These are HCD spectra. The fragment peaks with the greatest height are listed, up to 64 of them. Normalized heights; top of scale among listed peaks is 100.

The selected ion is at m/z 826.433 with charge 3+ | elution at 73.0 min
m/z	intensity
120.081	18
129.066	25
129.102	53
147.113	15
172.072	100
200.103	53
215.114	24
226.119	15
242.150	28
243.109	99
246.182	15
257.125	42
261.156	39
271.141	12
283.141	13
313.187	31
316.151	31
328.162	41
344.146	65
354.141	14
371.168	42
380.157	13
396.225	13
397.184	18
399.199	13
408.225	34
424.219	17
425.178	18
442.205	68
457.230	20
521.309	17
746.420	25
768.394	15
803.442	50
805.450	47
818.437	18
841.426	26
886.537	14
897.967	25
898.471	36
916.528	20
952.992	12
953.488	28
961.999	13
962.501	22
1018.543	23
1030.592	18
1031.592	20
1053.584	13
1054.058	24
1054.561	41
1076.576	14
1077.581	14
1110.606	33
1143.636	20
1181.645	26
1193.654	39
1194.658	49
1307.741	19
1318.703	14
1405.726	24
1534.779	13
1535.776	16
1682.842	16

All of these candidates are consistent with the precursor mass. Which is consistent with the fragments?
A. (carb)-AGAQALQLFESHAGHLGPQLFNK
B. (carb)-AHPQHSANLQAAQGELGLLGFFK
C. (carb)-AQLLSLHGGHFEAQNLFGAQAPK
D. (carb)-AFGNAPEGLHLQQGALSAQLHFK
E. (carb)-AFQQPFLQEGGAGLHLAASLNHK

A.

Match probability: 99%
Peak assignments:
ion	m/z
y_1	147.11
y_2	261.16
y_3	408.23
y_4	521.31
y_6	746.42
y_7	803.44
y_8	916.53
y_9	1053.58
y_10	1110.61
y_11	1181.65
y_12	1318.70
y_13	1405.73
y_14	1534.78
y_15++	841.43
y_16++	897.97
y_17++	962.00
y_18++	1018.54
y_19++	1054.06
b_2	172.07
b_3	243.11
b_4	371.17
b_5	442.21
y_1-H2O	129.10
y_17-H2O++	952.99
y_17-NH3++	953.49
b_4-NH3	354.14
b_5-NH3	425.18
a_3	215.11
internal GA	129.07
internal AQ	200.10
internal PQ	226.12
internal LQ	242.15
internal GAQ	257.13
internal AQA	271.14
internal GPQ	283.14
internal QAL	313.19
internal GAQA	328.16
internal LGPQ	396.23
F immonium	120.08
y_16++ M+1	898.47
y_17++ M+1	962.50
y_19++ M+1	1054.56
y_14 M+1	1535.78